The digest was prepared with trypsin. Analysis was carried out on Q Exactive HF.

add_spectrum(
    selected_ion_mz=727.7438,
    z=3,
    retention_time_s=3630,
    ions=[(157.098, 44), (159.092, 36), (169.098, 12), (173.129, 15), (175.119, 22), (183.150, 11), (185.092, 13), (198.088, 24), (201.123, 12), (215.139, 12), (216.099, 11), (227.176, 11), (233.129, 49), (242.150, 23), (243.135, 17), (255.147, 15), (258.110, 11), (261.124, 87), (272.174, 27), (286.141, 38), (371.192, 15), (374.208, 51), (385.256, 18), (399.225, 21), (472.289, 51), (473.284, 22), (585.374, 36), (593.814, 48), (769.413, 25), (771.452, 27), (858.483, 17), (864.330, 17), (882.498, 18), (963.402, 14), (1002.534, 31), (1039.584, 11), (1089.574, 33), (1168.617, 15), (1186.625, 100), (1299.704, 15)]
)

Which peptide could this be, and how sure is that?
GVELLEGAILPSGSSWLSLPR, 99%

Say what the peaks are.
1186.625: y11+
472.289: y4+
593.814: y11++
157.098: b2+
286.141: b3+
585.374: y5+
159.092: Imm-W
1089.574: y10+
1002.534: y9+
272.174: y2+
771.452: y6+
769.413: b8+
242.150: int. GAI
175.119: y1+
399.225: b4+
385.256: y3+
882.498: b9+
243.135: int. EL
858.483: y7+
1299.704: y12+
173.129: int. LS-CO
371.192: int. LEGA
255.147: y2-NH3+
1168.617: y11-H2O+
185.092: int. PS
201.123: int. LS
215.139: int. EL-CO
258.110: int. EGA
227.176: int. LL

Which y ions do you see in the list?
y1, y2, y3, y4, y5, y6, y7, y9, y10, y11 and y12.